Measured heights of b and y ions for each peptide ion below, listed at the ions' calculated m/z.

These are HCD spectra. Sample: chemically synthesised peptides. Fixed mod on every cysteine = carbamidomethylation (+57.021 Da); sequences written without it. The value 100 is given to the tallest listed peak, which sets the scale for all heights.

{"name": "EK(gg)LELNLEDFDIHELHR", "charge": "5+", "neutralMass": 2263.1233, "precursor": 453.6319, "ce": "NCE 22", "data": [[175.119, 3, "y1"], [213.135, 1, "y3++"], [268.821, 2, "y6+++"], [312.178, 2, "y2"], [346.185, 7, "y5++"], [356.186, 7, "y8+++"], [372.188, 4, "b2"], [394.528, 6, "y9+++"], [402.727, 14, "y6++"], [421.224, 6, "b6++"], [437.542, 1, "y10+++"], [460.241, 20, "y7++"], [475.237, 10, "y11+++"], [477.766, 3, "b7++"], [485.272, 3, "b3"], [513.251, 3, "y12+++"], [533.775, 28, "y8++"], [550.946, 1, "y13+++"], [554.305, 6, "y4"], [591.289, 100, "y9++"], [614.314, 7, "b4"], [655.810, 37, "y10++"], [691.363, 8, "y5"], [712.352, 6, "y11++"], [727.398, 8, "b5"], [769.373, 3, "y12++"], [804.448, 1, "y6"], [841.441, 17, "b6"], [919.474, 2, "y7"]]}

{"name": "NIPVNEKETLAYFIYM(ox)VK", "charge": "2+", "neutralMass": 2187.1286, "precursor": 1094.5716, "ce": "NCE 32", "data": [[147.113, 7, "y1"], [228.134, 22, "b2"], [246.181, 13, "y2"], [325.187, 10, "b3"], [393.217, 22, "y3"], [556.280, 32, "y4"], [669.364, 12, "y5"], [697.357, 13, "y11++"], [816.432, 14, "y6"], [882.948, 13, "y14++"], [971.985, 10, "b16++"], [979.496, 17, "y7"], [981.008, 100, "y16++"], [1050.533, 25, "y8"], [1163.617, 10, "y9"], [1264.665, 17, "y10"], [1393.707, 22, "y11"], [1521.802, 13, "y12"], [1764.888, 10, "y14"]]}

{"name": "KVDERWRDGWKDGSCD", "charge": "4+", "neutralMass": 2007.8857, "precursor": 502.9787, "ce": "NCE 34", "data": [[134.045, 64, "y1"], [294.075, 35, "y2"], [314.674, 1, "b5++"], [324.179, 1, "b7+++"], [343.198, 30, "b3"], [381.107, 2, "y3"], [443.555, 2, "b10+++"], [486.253, 4, "b11+++"], [513.225, 9, "y12+++"], [524.595, 3, "b12+++"], [543.278, 4, "b8++"], [543.602, 5, "b13+++"], [556.239, 100, "y13+++"], [572.613, 17, "b14+++"], [594.581, 20, "y14+++"], [627.604, 61, "y15+++"], [664.828, 16, "b10++"], [681.251, 2, "y6"], [786.389, 4, "b12++"]]}

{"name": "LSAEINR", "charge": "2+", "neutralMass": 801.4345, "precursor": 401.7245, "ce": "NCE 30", "data": [[175.119, 9, "y1"], [201.123, 15, "b2"], [289.162, 6, "y2"], [401.203, 1, "b4"], [402.246, 25, "y3"], [531.289, 24, "y4"], [602.326, 78, "y5"], [689.358, 100, "y6"]]}

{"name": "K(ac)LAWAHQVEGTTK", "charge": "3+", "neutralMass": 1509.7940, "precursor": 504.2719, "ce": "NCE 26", "data": [[147.113, 3, "y1"], [248.160, 2, "y2"], [284.197, 11, "b2"], [355.234, 6, "b3"], [375.208, 5, "b6++"], [406.230, 4, "y4"], [439.238, 6, "b7++"], [450.233, 11, "y8++"], [485.751, 12, "y9++"], [488.772, 2, "b8++"], [535.272, 4, "y5"], [578.791, 18, "y10++"], [612.350, 2, "b5"], [614.309, 100, "y11++"], [634.341, 8, "y6"], [670.852, 29, "y12++"], [749.409, 2, "b6"], [762.399, 9, "y7"], [899.458, 5, "y8"], [970.495, 4, "y9"]]}

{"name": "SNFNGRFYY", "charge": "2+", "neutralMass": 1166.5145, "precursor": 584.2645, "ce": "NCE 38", "data": [[182.081, 51, "y1"], [202.082, 96, "b2"], [345.145, 15, "y2"], [349.151, 6, "b3"], [648.314, 9, "y4"], [676.316, 27, "b6"], [705.336, 64, "y5"], [819.378, 100, "y6"], [823.385, 8, "b7"], [966.447, 83, "y7"], [986.448, 4, "b8"], [1080.490, 2, "y8"]]}

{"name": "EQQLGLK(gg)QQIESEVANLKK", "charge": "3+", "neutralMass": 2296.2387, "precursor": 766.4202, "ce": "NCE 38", "data": [[147.113, 35, "y1"], [258.108, 57, "b2"], [275.208, 53, "y2"], [386.167, 37, "b3"], [388.292, 23, "y3"], [499.251, 36, "b4"], [502.335, 41, "y4"], [556.273, 7, "b5"], [573.372, 70, "y5"], [669.357, 21, "b6"], [672.440, 52, "y6"], [801.483, 18, "y7"], [814.952, 9, "y13++"], [871.494, 16, "y14++"], [888.515, 82, "y8"], [911.495, 11, "b7"], [1017.557, 100, "y9"], [1039.553, 9, "b8"], [1130.642, 41, "y10"], [1258.700, 30, "y11"], [1386.759, 22, "y12"]]}

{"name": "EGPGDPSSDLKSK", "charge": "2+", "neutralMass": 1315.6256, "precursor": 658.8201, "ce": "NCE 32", "data": [[147.113, 4, "y1"], [187.071, 2, "b2"], [234.145, 11, "y2"], [341.146, 1, "b4"], [362.240, 6, "y3"], [431.237, 15, "y8++"], [456.173, 9, "b5"], [475.324, 9, "y4"], [488.751, 2, "y9++"], [565.788, 43, "y11++"], [590.351, 3, "y5"], [594.299, 10, "y12++"], [677.383, 5, "y6"], [764.415, 7, "y7"], [842.316, 1, "b9"], [861.468, 100, "y8"], [955.400, 2, "b10"], [976.495, 7, "y9"], [1033.516, 8, "y10"], [1130.569, 2, "y11"]]}

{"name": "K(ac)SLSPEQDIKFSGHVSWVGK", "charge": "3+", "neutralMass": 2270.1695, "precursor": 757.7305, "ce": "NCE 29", "data": [[147.113, 6, "y1"], [204.134, 20, "y2"], [258.145, 49, "b2"], [303.203, 6, "y3"], [371.229, 30, "b3"], [458.261, 10, "b4"], [576.314, 9, "y5"], [858.939, 8, "y15++"], [907.465, 100, "y16++"], [950.981, 67, "y17++"], [956.495, 6, "y9"], [1007.523, 72, "y18++"], [1051.039, 45, "y19++"], [1103.563, 22, "y10"], [1231.658, 8, "y11"]]}

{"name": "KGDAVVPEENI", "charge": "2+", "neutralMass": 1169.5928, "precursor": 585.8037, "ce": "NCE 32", "data": [[132.102, 10, "y1"], [246.145, 13, "y2"], [301.151, 6, "b3"], [372.188, 5, "b4"], [375.187, 3, "y3"], [471.256, 33, "b5"], [570.325, 100, "b6"], [601.283, 26, "y5"], [667.377, 3, "b7"], [700.351, 4, "y6"], [796.420, 18, "b8"], [925.463, 17, "b9"], [1039.505, 8, "b10"]]}

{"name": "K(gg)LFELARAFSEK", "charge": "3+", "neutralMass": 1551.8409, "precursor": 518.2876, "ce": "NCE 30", "data": [[147.113, 10, "y1"], [276.155, 2, "y2"], [356.229, 5, "b2"], [363.187, 2, "y3"], [404.719, 2, "y7++"], [461.261, 8, "y8++"], [510.256, 1, "y4"], [525.783, 12, "y9++"], [581.293, 3, "y5"], [595.838, 1, "b9++"], [599.317, 100, "y10++"], [632.340, 1, "b4"], [639.354, 3, "b10++"], [655.859, 36, "y11++"], [703.875, 2, "b11++"], [737.394, 1, "y6"], [808.431, 2, "y7"], [921.515, 2, "y8"], [1050.558, 3, "y9"]]}

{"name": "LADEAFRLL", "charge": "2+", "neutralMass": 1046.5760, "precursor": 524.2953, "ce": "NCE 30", "data": [[185.128, 39, "b2"], [300.155, 17, "b3"], [401.287, 7, "y3"], [429.198, 4, "b4"], [548.355, 25, "y4"], [619.393, 42, "y5"], [748.435, 26, "y6"], [803.405, 4, "b7"], [863.462, 100, "y7"], [916.489, 5, "b8"], [934.499, 41, "y8"]]}